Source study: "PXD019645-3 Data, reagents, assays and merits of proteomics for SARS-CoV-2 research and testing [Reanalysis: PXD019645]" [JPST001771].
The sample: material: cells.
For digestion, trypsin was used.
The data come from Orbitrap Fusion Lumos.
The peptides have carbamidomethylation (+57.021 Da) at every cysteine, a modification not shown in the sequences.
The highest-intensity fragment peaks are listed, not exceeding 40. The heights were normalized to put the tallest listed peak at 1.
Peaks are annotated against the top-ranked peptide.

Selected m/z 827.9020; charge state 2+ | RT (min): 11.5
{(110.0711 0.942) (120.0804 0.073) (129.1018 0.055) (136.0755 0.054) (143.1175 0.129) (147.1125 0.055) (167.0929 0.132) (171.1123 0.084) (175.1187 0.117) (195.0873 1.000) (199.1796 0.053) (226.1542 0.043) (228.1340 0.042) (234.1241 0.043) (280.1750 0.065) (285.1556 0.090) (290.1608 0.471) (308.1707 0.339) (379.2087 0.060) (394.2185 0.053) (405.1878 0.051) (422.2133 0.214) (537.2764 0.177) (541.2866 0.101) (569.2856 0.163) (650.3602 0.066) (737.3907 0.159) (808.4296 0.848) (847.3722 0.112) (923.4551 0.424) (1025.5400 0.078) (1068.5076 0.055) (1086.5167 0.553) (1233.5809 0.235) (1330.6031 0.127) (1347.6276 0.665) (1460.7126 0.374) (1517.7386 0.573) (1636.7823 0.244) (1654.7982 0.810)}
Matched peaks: 110.0711 [immonium H], 120.0804 [immonium F], 136.0755 [immonium Y], 143.1175 [int. GI-CO], 167.0929 [a2], 171.1123 [int. GI], 175.1187 [y1], 195.0873 [b2], 228.1340 [int. IN], 280.1750 [a3], 285.1556 [int. GIN], 290.1608 [b3-H2O], 308.1707 [b3], 379.2087 [y3], 394.2185 [a4], 405.1878 [b4-NH3], 422.2133 [b4], 537.2764 [y5], 541.2866 [a5], 569.2856 [b5], 650.3602 [y6], 737.3907 [y7], 808.4296 [y8], 847.3722 [b7], 923.4551 [y9], 1068.5076 [y10-H2O], 1086.5167 [y10], 1233.5809 [y11], 1330.6031 [y12-NH3], 1347.6276 [y12], 1460.7126 [y13], 1517.7386 [y14], 1654.7982 [prec]
Peptide candidates:
1) HGINFYDASLGTFGR (confidence 0.99)
PTMs: none | Elemental formula: C75H107N21O22 | Calculated monoisotopic mass: 1653.7900 Da | Mass error: -0.3 ppm | Intensity explained: 94% | Observed mass: 1653.789 Da | Order taken from the database: G11-T12, F13-G14